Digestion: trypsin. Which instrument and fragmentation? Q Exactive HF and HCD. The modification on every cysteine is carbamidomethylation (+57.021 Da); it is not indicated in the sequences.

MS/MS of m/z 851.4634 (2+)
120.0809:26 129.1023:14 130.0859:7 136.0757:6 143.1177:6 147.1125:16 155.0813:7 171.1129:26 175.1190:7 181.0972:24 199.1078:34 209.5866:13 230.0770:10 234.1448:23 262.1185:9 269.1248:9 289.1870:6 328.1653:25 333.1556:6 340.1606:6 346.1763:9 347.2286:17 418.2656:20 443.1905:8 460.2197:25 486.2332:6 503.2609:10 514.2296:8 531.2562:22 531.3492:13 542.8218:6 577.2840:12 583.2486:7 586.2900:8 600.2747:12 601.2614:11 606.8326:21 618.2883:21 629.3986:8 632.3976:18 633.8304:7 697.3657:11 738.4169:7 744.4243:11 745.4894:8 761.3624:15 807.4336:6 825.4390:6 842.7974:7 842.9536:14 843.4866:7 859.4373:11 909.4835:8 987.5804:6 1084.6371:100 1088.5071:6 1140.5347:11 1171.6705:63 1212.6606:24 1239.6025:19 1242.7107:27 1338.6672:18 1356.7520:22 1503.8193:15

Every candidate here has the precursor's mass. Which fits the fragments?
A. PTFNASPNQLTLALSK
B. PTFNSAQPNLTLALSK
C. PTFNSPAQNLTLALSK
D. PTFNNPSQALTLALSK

Choice A, PTFNASPNQLTLALSK.

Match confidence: 0.99
Peak identities: 120.0809 imm F, 129.1023 y1-H2O, 130.0859 y1-NH3, 147.1125 y1, 171.1129 a2, 181.0972 b2-H2O, 199.1078 b2, 234.1448 y2, 262.1185 internal FN, 328.1653 b3-H2O, 333.1556 internal FNA, 340.1606 internal PNQ, 346.1763 b3, 347.2286 y3, 418.2656 y4, 443.1905 b4-NH3, 460.2197 b4, 503.2609 a5, 514.2296 b5-NH3, 531.2562 b5, 531.3492 y5, 542.8218 y10^2, 600.2747 b6-H2O, 601.2614 b6-NH3, 618.2883 b6, 632.3976 y6, 745.4894 y7, 842.9536 parent-NH3^2, 987.5804 y9, 1084.6371 y10, 1171.6705 y11, 1242.7107 y12, 1338.6672 b13-NH3, 1356.7520 y13, 1503.8193 y14